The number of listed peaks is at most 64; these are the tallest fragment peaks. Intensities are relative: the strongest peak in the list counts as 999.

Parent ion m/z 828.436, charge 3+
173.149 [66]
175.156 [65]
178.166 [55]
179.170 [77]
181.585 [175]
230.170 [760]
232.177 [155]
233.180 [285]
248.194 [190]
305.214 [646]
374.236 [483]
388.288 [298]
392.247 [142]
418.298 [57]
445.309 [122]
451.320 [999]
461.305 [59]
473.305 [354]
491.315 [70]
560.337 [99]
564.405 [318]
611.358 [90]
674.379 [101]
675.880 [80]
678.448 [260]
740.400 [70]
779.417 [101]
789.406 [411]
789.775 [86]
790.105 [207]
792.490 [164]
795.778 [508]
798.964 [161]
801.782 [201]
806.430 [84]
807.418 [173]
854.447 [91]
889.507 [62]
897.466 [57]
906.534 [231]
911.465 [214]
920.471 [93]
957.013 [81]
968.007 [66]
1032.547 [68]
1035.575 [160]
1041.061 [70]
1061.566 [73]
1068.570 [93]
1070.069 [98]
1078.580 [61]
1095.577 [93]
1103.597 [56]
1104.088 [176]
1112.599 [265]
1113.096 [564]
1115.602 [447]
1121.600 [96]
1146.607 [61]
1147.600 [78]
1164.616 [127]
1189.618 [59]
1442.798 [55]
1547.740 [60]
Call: (tmtpro)-SVS(ph)NDK(tmtpro)EENNNLK(tmtpro)
Estimated confidence: medium, 75%
Lower-ranked matches: (tmtpro)-S(ph)VSNDK(tmtpro)EENNNLK(tmtpro), very low, 20%
Too few site-determining ions to place the modification firmly.
From protein: Helicase SKI2W, putative (PF3D7_0909900, Q8I353)
Location: 32-44
Species: Plasmodium falciparum
Matched peaks (first sequence):
whole tag	305.214
b1	392.247
y1	451.320
b2-H2O	473.305
b2	491.315
b3-H3PO4	560.337
y2	564.405
b6-H3PO4++	611.358
b4-H3PO4	674.379
b7-H3PO4++	675.880
y3	678.448
b8-H3PO4++	740.400
b5-H3PO4	789.406
y4	792.490
parent-H3PO4+++	795.778
y8++	798.964
b10-H3PO4++	854.447
y5-NH3	889.507
y5	906.534
b11-H3PO4++	911.465
b12-H3PO4++	968.007
y6	1035.575
y7-H2O	1146.607
y7-NH3	1147.600
y7	1164.616

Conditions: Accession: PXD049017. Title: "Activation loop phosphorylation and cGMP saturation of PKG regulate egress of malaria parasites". The material is from Plasmodium falciparum 3D7. Conditions of this sample: strain: 3D7; material: schizonts; treatment: compound 2 for 2 h then washout for 15 min; extract: phosphopeptides (SMOAC TiO2 and Fe-NTA), high pH reversed-phase fraction; tmt mix: PKG-GFP control, pkg T695A and pkg T695E lines (rapamycin treated), 3 biological x 2 technical replicates; fraction: 4. Proteins were digested with trypsin. Spectra were recorded on Orbitrap Eclipse using HCD fragmentation.